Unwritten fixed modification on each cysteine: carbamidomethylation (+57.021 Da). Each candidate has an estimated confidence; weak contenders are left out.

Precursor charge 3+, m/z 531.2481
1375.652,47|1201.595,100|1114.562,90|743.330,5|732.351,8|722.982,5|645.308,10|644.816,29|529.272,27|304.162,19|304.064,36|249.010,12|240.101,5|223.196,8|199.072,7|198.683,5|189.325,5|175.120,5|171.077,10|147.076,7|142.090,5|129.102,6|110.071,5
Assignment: ESSSSGPTVGNREER
Estimated probability: 0.99
Mods: none; Elemental formula: C61H102N22O28; Calculated mass: 1590.7234 Da; Share of listed intensity explained: 71%; Cleavages seen: 7 of 14; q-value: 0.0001; Measured neutral mass: 1590.722 Da
Peak annotations:
| m/z | ion |
|---|---|
| 175.120 | y1 |
| 304.162 | y2 |
| 529.272 | y9 2+ |
| 1114.562 | y10 |
| 1201.595 | y11 |
| 644.816 | y12 2+ |
| 1375.652 | y13 |
| 199.072 | b2-H2O |

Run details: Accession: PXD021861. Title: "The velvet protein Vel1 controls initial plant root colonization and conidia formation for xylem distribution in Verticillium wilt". Source species: Verticillium dahliae JR2. The study characterises the four velvet proteins of the plant-pathogenic fungus Verticillium dahliae (Vel1, Vel2, Vel3, Vos1) in development, secondary metabolism and tomato infection. For the proteomics part, GFP-tagged velvet proteins were affinity-purified from vegetative mycelium with GFP-Trap beads and compared with free GFP and wild-type controls to find interaction partners. The sample: strain: JR2; material: mycelium; medium: potato dextrose medium; time: 72 h growth; extract: GFP-Trap affinity pull-down. The proteins had been digested by trypsin. Data were collected on Q Exactive HF. Fragment m/z values are singly charged equivalents where a charge could be assigned, and as recorded otherwise.